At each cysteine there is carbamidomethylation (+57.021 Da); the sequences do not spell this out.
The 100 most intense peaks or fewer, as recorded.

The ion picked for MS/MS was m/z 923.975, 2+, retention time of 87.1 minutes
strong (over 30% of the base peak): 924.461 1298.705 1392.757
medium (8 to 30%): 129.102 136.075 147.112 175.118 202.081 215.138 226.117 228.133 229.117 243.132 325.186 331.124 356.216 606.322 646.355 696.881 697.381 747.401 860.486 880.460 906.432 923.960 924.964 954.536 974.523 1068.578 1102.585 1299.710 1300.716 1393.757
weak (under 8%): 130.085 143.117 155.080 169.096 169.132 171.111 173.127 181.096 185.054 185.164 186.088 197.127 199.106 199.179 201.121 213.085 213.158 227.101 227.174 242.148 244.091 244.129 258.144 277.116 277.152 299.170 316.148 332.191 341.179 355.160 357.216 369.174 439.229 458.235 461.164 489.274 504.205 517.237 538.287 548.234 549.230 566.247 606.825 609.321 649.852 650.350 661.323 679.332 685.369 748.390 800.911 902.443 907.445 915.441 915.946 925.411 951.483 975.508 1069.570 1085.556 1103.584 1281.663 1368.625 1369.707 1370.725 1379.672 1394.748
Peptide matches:
* SNEFAPVQNLTGSAVGQK	good
PTMs: none | Molecular formula: C79H127N23O28 | Calculated mass: 1845.9221 Da | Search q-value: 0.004 | Measured neutral mass: 1845.935 Da | Residues the ladder does not order: P6-V7, G12-V15, G16-Q17
Fragment assignments:
| m/z | ion |
|---|---|
| 1298.705 | y13 |
| 1299.710 | y13 isotope |
| 129.102 | y1-H2O |
| 331.124 | b3 |
| 147.112 | y1 |
| 923.960 | precursor^2+ |
| 747.401 | y8 |
| 325.186 | internal PVQ |
| 202.081 | b2 |
| 880.460 | y17^2+ |
| 646.355 | y7 |
| 1300.716 | y13 2nd isotope |
| 974.523 | y10 |
| 228.133 | internal AVG |
| 860.486 | y9 |
| 1102.585 | y11 |
| 332.191 | y3 |
| 685.369 | y14^2+ |
| 549.230 | b5 |
| 649.852 | y13^2+ |
| 1103.584 | y11 isotope |
| 130.085 | y1-NH3 |
| 439.229 | internal PVQN |
| 650.350 | y13^2+ isotope |
| 915.441 | precursor-NH3^2+ |
| 258.144 | y2-NH3 |
| 461.164 | b4-NH3 |
| 1085.556 | y11-NH3 |
| 1281.663 | y13-NH3 |
| 185.054 | b2-NH3 |
| 915.946 | precursor-NH3^2+ isotope |

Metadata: The peptides result from digestion with trypsin. Acquisition: HCD on Q Exactive Plus.